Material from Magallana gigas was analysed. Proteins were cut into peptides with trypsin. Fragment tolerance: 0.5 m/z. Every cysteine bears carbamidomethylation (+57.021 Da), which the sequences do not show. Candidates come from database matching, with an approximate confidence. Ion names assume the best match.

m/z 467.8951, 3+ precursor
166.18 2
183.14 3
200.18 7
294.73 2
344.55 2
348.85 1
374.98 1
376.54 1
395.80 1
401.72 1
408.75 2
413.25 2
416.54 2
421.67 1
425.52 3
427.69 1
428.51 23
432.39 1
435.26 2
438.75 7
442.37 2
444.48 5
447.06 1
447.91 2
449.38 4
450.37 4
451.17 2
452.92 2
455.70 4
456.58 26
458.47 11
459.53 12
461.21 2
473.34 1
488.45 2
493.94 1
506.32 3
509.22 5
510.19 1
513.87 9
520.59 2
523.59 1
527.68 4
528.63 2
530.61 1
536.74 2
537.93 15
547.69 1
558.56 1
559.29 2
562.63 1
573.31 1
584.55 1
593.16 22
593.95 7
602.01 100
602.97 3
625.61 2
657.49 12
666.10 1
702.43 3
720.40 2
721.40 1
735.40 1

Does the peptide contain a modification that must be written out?
Modifications to report: none.

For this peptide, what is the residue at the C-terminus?
Arginine (R)

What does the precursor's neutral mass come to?
Applying (m/z − 1.00728) × 3 yields 1400.663 Da.

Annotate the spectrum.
{"y3": 459.53, "y6²⁺": 408.75, "y8²⁺": 537.93, "y9²⁺": 602.01, "b2": 200.18, "b2-NH3": 183.14, "y9-H2O²⁺ or y9-NH3²⁺": 593.16}

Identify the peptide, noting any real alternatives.
AQQEELDEQRR
P(correct): 0.99